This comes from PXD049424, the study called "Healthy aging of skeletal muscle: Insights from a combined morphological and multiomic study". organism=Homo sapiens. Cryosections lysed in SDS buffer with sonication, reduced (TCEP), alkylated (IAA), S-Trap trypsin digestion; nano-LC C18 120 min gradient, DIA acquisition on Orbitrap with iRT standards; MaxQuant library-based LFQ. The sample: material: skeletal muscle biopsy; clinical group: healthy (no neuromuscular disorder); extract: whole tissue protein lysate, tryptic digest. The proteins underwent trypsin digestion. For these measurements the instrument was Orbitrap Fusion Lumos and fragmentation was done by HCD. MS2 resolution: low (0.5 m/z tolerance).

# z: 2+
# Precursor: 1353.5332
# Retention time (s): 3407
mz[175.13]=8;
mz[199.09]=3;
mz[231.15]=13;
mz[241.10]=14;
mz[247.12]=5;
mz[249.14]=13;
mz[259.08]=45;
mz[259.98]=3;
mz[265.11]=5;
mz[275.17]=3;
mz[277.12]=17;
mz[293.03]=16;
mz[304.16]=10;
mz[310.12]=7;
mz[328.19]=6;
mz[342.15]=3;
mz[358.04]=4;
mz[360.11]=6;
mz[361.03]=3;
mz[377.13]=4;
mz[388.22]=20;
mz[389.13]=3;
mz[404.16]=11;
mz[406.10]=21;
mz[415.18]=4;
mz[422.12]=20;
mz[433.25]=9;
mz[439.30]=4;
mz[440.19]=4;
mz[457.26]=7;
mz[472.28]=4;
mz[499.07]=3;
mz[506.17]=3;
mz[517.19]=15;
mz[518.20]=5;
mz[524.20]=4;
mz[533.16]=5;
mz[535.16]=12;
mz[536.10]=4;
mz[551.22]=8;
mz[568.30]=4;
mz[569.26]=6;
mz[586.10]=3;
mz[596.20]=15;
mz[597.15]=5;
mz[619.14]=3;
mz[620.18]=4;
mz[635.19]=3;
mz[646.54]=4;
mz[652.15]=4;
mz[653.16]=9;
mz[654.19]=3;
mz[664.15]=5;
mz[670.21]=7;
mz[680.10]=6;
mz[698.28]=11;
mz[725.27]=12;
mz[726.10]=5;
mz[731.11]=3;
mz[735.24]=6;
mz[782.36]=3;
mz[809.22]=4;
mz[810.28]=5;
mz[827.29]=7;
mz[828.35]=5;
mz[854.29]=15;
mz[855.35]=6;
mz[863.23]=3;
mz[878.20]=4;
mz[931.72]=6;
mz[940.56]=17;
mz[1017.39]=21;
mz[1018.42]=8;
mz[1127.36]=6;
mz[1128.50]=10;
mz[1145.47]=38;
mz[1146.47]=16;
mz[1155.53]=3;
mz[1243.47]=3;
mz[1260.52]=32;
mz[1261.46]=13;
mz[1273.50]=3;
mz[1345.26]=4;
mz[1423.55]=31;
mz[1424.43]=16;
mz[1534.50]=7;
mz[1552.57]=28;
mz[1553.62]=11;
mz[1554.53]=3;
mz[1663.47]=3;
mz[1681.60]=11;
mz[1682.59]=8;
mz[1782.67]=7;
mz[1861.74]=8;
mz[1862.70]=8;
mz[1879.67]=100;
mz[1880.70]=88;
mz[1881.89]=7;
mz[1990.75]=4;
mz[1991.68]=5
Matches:
1) EFEEYEPTEEYDQYEEYEER (99%)
Mods: none
Elemental formula: C119H156N24O49
Monoisotopic mass: 2705.0453 Da
Mass error: +2.4 ppm
Explained intensity: 72%
Protein: Titin (TTN, Q8WZ42)
Position in protein: 10682-10701
Protein's organism: Homo sapiens
Peak assignments: y1 = 175.13, y2 = 304.16, y3 = 433.25, y4 = 596.20, y5 = 725.27, y6 = 854.29, y7 = 1017.39, y8 = 1145.47, y9 = 1260.52, y10 = 1423.55, y11 = 1552.57, y12 = 1681.60, y13 = 1782.67, y14 = 1879.67, y14^2 = 940.56, b2 = 277.12, b3 = 406.10, b4 = 535.16, b5 = 698.28, b6 = 827.29, y3-H2O = 415.18, y8-H2O = 1127.36, y8-NH3 = 1128.50, y9-NH3 = 1243.47, y11-H2O = 1534.50, y14-H2O = 1861.74, y15-H2O = 1990.75, b2-H2O = 259.08, b3-H2O = 388.22, b4-H2O = 517.19, b6-H2O = 809.22, b6-NH3 = 810.28, a2 = 249.14, a5 = 670.21, b4-H2O 13C = 518.20, b4 13C = 536.10, y4 13C = 597.15, y5 13C = 726.10, y6 13C = 855.35, y7 13C = 1018.42, y8 13C = 1146.47, y9 13C = 1261.46, y10 13C = 1424.43, y11 13C = 1553.62, y12 13C = 1682.59, y14 13C = 1880.70